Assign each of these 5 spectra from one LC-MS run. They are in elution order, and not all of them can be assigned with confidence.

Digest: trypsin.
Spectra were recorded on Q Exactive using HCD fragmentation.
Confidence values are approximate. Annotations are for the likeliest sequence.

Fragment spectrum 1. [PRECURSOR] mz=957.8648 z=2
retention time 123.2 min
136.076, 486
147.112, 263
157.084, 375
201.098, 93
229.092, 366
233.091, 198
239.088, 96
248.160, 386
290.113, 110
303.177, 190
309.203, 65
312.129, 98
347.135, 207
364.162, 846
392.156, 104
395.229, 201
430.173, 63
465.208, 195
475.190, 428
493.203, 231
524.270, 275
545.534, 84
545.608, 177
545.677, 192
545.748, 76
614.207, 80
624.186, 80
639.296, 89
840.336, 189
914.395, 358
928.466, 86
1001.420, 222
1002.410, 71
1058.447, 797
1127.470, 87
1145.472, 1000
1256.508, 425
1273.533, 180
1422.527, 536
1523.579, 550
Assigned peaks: 136.076 immonium Y; 147.112 y1; 201.098 a4; 229.092 b4; 248.160 y2; 364.162 a5; 392.156 b5; 395.229 y3; 465.208 a6; 475.190 b6-H2O; 493.203 b6; 524.270 y4; 624.186 b7-H2O; 639.296 y5; 840.336 y6-NH3; 914.395 y7; 1001.420 y8; 1058.447 y9; 1127.470 y10-H2O; 1145.472 y10; 1256.508 y11-NH3; 1273.533 y11; 1422.527 y12; 1523.579 y13
Proposed peptide: GGGGYTC[+45.9877]QSGSGW[+31.9898]DEFTK, 40%

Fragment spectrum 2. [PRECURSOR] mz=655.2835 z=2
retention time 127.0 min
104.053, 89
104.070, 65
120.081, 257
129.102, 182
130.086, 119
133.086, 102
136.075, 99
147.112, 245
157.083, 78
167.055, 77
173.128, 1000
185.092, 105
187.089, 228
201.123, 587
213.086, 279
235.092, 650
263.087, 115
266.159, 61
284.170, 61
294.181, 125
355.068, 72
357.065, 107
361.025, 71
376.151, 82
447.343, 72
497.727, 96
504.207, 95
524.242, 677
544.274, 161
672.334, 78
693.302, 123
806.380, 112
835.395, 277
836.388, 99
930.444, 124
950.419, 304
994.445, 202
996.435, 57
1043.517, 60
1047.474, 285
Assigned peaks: 120.081 immonium F; 129.102 y1-H2O; 130.086 y1-NH3; 136.075 immonium Y; 147.112 y1; 185.092 internal-PD-CO; 213.086 internal-PD; 235.092 a2; 263.087 b2; 294.181 y2; 376.151 internal-PDY; 504.207 internal-PDYQ; 524.242 y8++; 544.274 y4; 672.334 y5; 835.395 y6; 950.419 y7; 1047.474 y8
Proposed peptide: IC[+45.9877]PDYQSYFK, 90%

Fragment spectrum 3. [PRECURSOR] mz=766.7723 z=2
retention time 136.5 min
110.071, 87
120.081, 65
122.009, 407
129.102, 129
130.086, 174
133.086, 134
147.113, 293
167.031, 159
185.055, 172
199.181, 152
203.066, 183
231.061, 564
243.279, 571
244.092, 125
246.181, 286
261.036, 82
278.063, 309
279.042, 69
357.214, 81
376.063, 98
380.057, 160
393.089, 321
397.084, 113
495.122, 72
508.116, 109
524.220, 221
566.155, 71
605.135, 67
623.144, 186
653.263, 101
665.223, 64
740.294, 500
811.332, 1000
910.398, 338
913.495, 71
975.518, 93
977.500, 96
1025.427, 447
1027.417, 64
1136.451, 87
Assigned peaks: 129.102 y1-H2O; 130.086 y1-NH3; 147.113 y1; 203.066 a2; 231.061 b2; 244.092 internal-QD; 246.181 y2; 278.063 internal-C[+45.9877]Q; 357.214 y3-H2O; 380.057 b3; 393.089 internal-DC[+45.9877]Q; 495.122 internal-SEC[+45.9877]E; 508.116 b4; 524.220 y4; 605.135 b5-H2O; 623.144 b5; 653.263 y5; 740.294 y6; 811.332 y7; 910.398 y8; 1025.427 y9; 1136.451 y10-NH3
Proposed peptide: DDC[+45.9877]QDVASEC[+45.9877]EVK, 90%

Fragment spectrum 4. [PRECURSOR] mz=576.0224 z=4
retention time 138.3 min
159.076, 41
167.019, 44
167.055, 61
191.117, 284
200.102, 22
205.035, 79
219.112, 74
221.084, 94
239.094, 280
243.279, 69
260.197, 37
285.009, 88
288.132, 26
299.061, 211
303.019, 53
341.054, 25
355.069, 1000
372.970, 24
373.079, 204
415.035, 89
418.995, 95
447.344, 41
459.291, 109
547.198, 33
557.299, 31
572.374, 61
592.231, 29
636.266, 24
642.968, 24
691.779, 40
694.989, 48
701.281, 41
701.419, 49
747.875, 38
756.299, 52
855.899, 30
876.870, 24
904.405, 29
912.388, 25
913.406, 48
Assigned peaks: 191.117 a2; 200.102 internal-GAA; 219.112 b2; 260.197 y2; 288.132 b3-H2O; 459.291 y5; 572.374 y6; 701.419 y7; 855.899 y17++; 904.405 y18-H2O++; 913.406 y18++
Proposed peptide: AFSAVDTDGNGTINAQELGAALK + a calcium ion in place of two protons (+37.947 Da) (site open), 40%

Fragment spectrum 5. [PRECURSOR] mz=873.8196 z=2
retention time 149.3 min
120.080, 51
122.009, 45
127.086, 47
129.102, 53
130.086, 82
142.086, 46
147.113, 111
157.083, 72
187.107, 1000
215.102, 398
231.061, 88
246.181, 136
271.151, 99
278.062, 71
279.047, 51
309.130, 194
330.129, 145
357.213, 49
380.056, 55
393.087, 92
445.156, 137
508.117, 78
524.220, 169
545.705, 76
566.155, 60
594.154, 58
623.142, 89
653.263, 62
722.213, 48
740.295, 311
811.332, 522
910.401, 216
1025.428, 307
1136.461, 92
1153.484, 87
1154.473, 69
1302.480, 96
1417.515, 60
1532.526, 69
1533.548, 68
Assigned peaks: 129.102 y1-H2O; 130.086 y1-NH3; 147.113 y1; 187.107 a2; 215.102 b2; 231.061 internal-DD; 246.181 y2; 278.062 internal-C[+45.9877]Q; 279.047 internal-EC[+45.9877]; 330.129 b3; 357.213 y3-H2O; 380.056 internal-DDC[+45.9877]; 393.087 internal-DC[+45.9877]Q; 445.156 b4; 508.117 internal-DDC[+45.9877]Q; 524.220 y4; 566.155 a5; 594.154 b5; 653.263 y5; 722.213 b6; 740.295 y6; 811.332 y7; 910.401 y8; 1025.428 y9; 1136.461 y10-NH3; 1153.484 y10; 1302.480 y11; 1417.515 y12; 1532.526 y13
Proposed peptide: DVDDC[+45.9877]QDVASEC[+45.9877]EVK, 90%